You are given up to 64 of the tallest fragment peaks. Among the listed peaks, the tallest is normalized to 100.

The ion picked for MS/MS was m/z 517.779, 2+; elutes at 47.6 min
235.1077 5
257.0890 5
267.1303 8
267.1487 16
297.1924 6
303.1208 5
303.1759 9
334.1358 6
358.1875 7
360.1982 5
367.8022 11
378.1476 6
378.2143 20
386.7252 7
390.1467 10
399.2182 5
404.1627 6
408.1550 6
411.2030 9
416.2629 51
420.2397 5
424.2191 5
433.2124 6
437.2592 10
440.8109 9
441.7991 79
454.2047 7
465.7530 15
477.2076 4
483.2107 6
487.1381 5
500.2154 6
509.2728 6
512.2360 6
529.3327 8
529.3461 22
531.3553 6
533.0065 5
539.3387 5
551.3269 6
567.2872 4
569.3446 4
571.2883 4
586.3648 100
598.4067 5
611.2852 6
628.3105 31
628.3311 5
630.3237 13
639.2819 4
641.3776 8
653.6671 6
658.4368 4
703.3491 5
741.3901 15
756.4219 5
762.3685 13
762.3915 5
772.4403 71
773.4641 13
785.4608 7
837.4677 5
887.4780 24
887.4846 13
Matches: {"FDWGLLAGR": 0.90}
Share of listed intensity explained: 39%
Cleavages seen: 6 of 8
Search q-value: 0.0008
Protein: N-(5'-phosphoribosyl)anthranilate isomerase (trpF, P12289)
Residues: 152-160
Species: Caulobacter vibrioides
Order taken from the database: A7-R9
Peak assignments: y3 at 303.1759, y4 at 416.2629, y5 at 529.3461, y6 at 586.3648, y7 at 772.4403, y7^2 at 386.7252, y8 at 887.4780, y6-NH3 at 569.3446, y7-NH3^2 at 378.2143, a2 at 235.1077

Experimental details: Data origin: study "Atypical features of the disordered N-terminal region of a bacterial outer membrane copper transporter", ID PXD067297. This sample is of Caulobacter vibrioides NA1000 origin. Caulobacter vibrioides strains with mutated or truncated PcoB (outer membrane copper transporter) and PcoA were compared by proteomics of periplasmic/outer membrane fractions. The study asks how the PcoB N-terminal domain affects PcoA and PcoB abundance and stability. The sample: strain: NA1000; medium: PYE. Proteolysis was carried out with trypsin. The instrument used was timsTOF Pro.